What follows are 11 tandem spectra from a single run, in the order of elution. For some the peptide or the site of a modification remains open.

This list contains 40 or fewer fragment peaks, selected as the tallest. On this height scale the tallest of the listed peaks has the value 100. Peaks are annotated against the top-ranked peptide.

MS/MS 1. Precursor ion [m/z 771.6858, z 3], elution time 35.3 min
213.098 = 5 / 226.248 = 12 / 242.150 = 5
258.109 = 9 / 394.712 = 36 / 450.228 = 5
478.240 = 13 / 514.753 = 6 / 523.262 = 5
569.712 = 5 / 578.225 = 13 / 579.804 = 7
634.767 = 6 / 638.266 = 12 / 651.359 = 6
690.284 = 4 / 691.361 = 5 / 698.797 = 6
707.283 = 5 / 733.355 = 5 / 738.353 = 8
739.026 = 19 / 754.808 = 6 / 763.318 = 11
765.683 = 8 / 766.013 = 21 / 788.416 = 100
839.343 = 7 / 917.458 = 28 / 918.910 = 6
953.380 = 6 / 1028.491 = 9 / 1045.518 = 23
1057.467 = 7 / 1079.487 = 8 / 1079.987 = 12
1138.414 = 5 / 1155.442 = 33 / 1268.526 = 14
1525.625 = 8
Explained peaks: y2+ (213.098); int(IQ) (242.150); int(QE) (258.109); y8++ (394.712); y9-H2O++ (450.228); y5+ (478.240); y10-NH3++ (514.753); y10++ (523.262); b10-NH3++ (569.712); b10++ (578.225); y11++ (579.804); b11++ (634.767); b5+ (638.266); b12-NH3++ (690.284); y7+ (691.361); b12++ (698.797); b6-H2O+ (707.283); precursor-H3PO4+++ (739.026); b13-NH3++ (754.808); b13++ (763.318); precursor-H2O+++ (765.683); precursor-NH3+++ (766.013); y8+ (788.416); b7+ (839.343); y9+ (917.458); b8+ (953.380); y10-NH3+ (1028.491); y10+ (1045.518); b10-H3PO4+ (1057.467); b20++ (1079.487); b20++ M+1 (1079.987); b10-NH3+ (1138.414); b10+ (1155.442); b11+ (1268.526); b13+ (1525.625)
ID: SRS[Phospho]NLSNNSDIQEPGRPPAGH
Confidence in the match: 70%
Lower-ranked matches: S[Phospho]RSNLSNNSDIQEPGRPPAGH, 25%
The site of the modification is ambiguous.

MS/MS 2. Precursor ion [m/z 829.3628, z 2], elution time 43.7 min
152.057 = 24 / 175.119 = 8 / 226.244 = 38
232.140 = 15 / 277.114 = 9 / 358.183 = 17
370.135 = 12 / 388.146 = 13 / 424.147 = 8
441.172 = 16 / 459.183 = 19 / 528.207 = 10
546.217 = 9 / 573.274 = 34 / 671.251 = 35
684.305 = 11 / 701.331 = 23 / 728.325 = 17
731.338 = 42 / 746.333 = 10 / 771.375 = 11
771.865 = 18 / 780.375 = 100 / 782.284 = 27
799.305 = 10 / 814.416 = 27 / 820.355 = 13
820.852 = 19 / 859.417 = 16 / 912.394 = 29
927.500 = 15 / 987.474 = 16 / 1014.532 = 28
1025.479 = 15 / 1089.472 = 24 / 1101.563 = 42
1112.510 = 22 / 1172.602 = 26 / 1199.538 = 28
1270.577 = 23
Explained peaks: y1+ (175.119); y2+ (232.140); y4-H3PO4+ (358.183); b8-NH3+ (799.305); precursor-NH3++ (820.355); precursor-NH3++ M+1 (820.852)
ID: EGNWNAGSKTRGS[Phospho]GR isolated at M+1
Confidence in the match: 40%
Lower-ranked matches: EGN[Deamidated]WNAGSKTRGS[Phospho]GR, 5%; EGNWN[Deamidated]AGSKTRGS[Phospho]GR, 5%
Deamidation and a 13C precursor both add about 1 Da.

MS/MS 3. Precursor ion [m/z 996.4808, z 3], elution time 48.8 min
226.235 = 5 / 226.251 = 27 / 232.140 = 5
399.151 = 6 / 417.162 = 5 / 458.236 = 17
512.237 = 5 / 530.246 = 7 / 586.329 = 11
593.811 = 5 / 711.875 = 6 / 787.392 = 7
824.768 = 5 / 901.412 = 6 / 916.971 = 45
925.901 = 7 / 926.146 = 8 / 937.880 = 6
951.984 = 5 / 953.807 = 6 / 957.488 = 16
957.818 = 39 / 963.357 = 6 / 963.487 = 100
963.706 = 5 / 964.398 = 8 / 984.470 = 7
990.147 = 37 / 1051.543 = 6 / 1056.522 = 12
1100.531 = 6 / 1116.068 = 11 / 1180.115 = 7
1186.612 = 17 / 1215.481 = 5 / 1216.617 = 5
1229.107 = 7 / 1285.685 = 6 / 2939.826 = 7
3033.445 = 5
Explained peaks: y2+ (232.140); b4-H2O+ (399.151); b4+ (417.162); y4+ (458.236); b5-H2O+ (512.237); b5+ (530.246); y5+ (586.329); y11++ (593.811); y13++ (711.875); y17++ (916.971); precursor-H3PO4+++ (963.487); precursor-H2O+++ (990.147); y20-H3PO4++ (1051.543); b10-H3PO4+ (1056.522); y20++ (1100.531); y21-H3PO4++ (1116.068); y22-H3PO4++ (1180.115); y11+ (1186.612); y22++ (1229.107); y12+ (1285.685)
ID: EASELKESLS[Phospho]PGQQHVSQNTAVKPEGR isolated at M+1
Confidence in the match: 70%
Lower-ranked matches: EASELKES[Phospho]LSPGQQHVSQNTAVKPEGR isolated at M+1, 20%
The site of the modification is ambiguous.

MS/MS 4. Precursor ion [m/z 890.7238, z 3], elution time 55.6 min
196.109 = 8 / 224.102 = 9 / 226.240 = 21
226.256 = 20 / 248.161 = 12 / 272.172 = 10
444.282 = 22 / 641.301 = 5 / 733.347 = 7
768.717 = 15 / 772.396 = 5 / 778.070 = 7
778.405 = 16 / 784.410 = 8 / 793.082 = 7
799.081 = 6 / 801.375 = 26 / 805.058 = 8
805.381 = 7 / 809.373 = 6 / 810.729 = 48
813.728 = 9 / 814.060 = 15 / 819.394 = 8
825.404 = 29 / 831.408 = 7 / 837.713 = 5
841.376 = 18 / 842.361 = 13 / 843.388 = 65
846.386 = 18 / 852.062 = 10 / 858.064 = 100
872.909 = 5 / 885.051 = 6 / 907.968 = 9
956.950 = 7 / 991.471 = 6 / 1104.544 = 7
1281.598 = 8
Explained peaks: y2+ (248.161); y4+ (444.282); y20+++ (801.375); precursor-H3PO4+++ (858.064); y14++ (872.909); precursor-NH3+++ (885.051); y16-H3PO4++ (907.968); y16++ (956.950); y17-H3PO4++ (991.471)
ID: TS[Phospho]PPKS[Phospho]PAHLHNNYQNLS[Phospho]PVTK
Confidence in the match: 40%
Lower-ranked matches: T[Phospho]SPPKS[Phospho]PAHLHNNYQNLS[Phospho]PVTK, 15%
The site of the modification is ambiguous.

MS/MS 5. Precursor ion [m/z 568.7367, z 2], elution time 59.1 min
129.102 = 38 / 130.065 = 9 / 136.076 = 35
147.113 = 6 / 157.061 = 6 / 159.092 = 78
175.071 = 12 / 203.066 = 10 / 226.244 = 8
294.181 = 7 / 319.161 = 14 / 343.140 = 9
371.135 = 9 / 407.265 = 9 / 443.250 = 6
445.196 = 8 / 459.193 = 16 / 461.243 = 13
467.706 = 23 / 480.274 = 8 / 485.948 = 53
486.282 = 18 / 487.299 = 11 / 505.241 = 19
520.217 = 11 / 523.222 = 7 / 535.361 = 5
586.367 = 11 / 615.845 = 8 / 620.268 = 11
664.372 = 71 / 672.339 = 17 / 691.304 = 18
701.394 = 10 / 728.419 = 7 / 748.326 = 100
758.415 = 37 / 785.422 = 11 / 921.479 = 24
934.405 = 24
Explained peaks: y1-H2O+ (129.102); y1+ (147.113); W immonium (159.092); a2+ (175.071); b2+ (203.066); y3+ (319.161); b3-H2O+ (371.135); y8-NH3++ (459.193); y8++ (467.706); y4+ (505.241); y5+ (620.268); y6+ (691.304); y7+ (748.326); y8+ (934.405)
ID: N[Deamidated]SWGADWGDK
Confidence in the match: 98%

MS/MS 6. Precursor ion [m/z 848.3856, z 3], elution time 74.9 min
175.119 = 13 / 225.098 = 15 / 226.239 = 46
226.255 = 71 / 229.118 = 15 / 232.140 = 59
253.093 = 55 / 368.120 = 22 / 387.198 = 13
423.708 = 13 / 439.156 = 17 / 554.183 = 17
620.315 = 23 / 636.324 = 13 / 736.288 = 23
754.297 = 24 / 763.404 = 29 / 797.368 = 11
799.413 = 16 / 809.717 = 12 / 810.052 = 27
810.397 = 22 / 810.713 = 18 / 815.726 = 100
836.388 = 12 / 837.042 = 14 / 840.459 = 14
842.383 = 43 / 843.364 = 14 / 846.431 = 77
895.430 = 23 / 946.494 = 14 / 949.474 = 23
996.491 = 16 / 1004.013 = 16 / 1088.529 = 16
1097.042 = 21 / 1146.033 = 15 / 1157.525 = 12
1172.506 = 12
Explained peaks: y1+ (175.119); a2+ (225.098); y2+ (232.140); b2+ (253.093); b3+ (368.120); int(TRE) (387.198); b4+ (439.156); b5+ (554.183); b7-H2O+ (736.288); b7+ (754.297); y14++ (763.404); precursor-H3PO4+++ (815.726); y8+ (840.459); precursor-H2O+++ (842.383); y16-H3PO4++ (846.431); y16++ (895.430); y18-H3PO4++ (946.494); y19-H3PO4++ (1004.013); y20++ (1088.529); y21-H3PO4++ (1097.042); y21++ (1146.033)
ID: DHDADSLPS[Phospho]PTRETTPSLPVN[Deamidated]GR
Confidence in the match: 75%

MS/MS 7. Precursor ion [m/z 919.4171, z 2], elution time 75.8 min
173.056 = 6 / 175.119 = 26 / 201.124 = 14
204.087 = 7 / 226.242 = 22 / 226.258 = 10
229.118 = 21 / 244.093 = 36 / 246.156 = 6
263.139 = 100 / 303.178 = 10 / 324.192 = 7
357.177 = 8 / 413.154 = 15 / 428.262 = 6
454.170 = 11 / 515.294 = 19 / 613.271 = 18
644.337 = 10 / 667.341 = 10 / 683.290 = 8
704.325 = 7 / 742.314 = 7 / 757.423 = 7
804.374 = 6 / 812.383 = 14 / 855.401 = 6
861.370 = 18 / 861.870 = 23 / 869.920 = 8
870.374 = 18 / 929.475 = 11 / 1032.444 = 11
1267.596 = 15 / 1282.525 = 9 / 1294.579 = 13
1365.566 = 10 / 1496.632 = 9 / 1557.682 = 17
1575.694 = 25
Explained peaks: a2+ (201.124); b2+ (229.118); y2+ (263.139); b3-H2O+ (324.192); int(PKPNTE) (667.341); y6+ (704.325); y8+ (929.475); y11+ (1294.579); y13+ (1496.632); b14-H2O+ (1557.682); b14+ (1575.694)
ID: EVISDPST[Phospho]PKPNTEPF
Confidence in the match: 65%
Lower-ranked matches: EVISDPS[Phospho]TPKPNTEPF, 20%
The site of the modification is ambiguous.
Source protein: AMP deaminase (AMPD, O80452) | Protein positions: 273-288 | Protein's organism: Arabidopsis thaliana

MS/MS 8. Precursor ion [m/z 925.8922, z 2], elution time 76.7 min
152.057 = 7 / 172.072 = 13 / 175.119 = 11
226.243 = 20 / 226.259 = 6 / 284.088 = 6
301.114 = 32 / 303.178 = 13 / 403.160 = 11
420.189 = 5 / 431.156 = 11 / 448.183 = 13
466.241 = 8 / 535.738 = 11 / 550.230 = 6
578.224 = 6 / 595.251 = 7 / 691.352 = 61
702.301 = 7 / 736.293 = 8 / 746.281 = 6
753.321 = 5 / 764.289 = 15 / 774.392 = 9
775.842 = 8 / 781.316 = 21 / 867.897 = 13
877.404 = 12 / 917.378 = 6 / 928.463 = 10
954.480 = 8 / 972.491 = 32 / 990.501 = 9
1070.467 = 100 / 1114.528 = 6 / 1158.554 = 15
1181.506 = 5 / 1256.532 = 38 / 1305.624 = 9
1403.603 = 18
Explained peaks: b2+ (172.072); y1+ (175.119); b3-NH3+ (284.088); b3+ (301.114); y3+ (303.178); a4+ (420.189); b4-NH3+ (431.156); b4+ (448.183); y4+ (466.241); y9++ (535.738); b5-NH3+ (578.224); b5+ (595.251); y6+ (691.352); y12++ (702.301); a7+ (753.321); b7-NH3+ (764.289); y7-H3PO4+ (774.392); y13++ (775.842); b7+ (781.316); precursor-NH3++ (917.378); y9-H3PO4+ (972.491); y9+ (1070.467); y11-H3PO4+ (1158.554); y10-H2O+ (1181.506); y11+ (1256.532); y12-H3PO4+ (1305.624); y12+ (1403.603)
ID: GNEFFGEPTT[Phospho]PQYGAR
Confidence in the match: 98%

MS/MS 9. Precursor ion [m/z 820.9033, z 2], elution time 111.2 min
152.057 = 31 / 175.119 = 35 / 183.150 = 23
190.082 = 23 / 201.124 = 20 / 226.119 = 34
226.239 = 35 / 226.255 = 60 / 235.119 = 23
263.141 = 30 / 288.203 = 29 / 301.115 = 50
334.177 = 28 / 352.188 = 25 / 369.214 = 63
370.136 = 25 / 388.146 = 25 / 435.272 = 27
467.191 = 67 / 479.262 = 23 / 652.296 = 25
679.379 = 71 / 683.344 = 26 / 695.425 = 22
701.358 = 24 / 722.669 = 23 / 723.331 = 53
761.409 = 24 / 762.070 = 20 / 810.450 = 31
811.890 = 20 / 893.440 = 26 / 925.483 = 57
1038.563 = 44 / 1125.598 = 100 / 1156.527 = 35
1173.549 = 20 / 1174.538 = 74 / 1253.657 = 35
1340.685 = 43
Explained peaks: y1+ (175.119); y2+ (288.203); b3+ (301.115); b4-H2O+ (370.136); b4+ (388.146); y3+ (435.272); y5+ (695.425); y6+ (810.450); precursor-H2O++ (811.890); y7+ (925.483); y8+ (1038.563); y9+ (1125.598); y10+ (1253.657); y11+ (1340.685)
ID: N[Deamidated]GQSQSLDDFLFLR
Confidence in the match: 98%

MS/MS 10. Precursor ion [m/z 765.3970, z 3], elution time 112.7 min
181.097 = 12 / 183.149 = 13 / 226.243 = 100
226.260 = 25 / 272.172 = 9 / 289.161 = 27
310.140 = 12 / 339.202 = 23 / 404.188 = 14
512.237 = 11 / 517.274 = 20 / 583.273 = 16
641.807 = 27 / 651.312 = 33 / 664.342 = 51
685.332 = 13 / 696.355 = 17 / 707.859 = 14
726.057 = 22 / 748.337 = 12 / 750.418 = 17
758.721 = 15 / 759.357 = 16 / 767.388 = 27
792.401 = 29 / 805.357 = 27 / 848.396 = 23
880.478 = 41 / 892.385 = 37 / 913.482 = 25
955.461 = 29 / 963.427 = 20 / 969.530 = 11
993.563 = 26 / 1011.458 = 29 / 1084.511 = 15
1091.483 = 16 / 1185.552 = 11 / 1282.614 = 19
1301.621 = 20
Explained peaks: int(PIQ) (339.202); b5+ (512.237); b6+ (583.273); y14++ (651.312); b7+ (696.355); y15++ (707.859); y8+ (748.337); b8+ (767.388); y9+ (805.357); b9+ (880.478); y10+ (892.385); y11+ (963.427); b10+ (993.563); y12+ (1091.483); y14+ (1301.621)
ID: DPDALALALLPIQASGGGNNSSGR
Confidence in the match: 90%

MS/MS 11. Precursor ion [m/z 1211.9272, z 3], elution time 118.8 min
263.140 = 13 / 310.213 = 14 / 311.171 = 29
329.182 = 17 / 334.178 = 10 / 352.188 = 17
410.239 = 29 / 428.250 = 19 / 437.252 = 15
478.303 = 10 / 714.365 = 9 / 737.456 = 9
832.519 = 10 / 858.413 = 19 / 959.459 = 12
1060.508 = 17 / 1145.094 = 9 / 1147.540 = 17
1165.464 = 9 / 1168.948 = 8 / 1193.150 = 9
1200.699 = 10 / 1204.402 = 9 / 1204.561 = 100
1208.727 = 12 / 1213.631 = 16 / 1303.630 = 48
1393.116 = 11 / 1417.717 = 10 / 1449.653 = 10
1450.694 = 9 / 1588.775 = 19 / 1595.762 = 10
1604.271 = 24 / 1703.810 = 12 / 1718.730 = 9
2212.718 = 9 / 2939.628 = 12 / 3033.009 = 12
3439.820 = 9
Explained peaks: int(YV) (263.140); int(VPL) (310.213); b3-H2O+ (311.171); b3+ (329.182); b4-H2O+ (410.239); b4+ (428.250); y3+ (437.252); y5+ (714.365); b7+ (737.456); y7+ (858.413); y8+ (959.459); y9+ (1060.508); y10+ (1147.540); y11+ (1204.561); y12+ (1303.630); y15+ (1588.775)
ID: IQSVPLVIGQFM[Oxidation]EMVDQNN[Deamidated]GIVGSTTGSNYYVR
Confidence in the match: 80%

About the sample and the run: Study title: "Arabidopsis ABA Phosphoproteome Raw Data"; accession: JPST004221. The biological source of the sample is Arabidopsis thaliana. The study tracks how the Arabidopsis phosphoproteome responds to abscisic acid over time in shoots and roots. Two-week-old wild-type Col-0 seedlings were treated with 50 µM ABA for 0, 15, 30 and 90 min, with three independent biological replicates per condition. Sample details: strain: Col-0; genotype: wild type; material: root; treatment: abscisic acid (ABA); dose: 50 µM; time: 0 min; extract: phosphopeptide enrichment (HAMMOC). The protein sample was treated with trypsin for digestion. Spectra were recorded on Q Exactive using HCD fragmentation.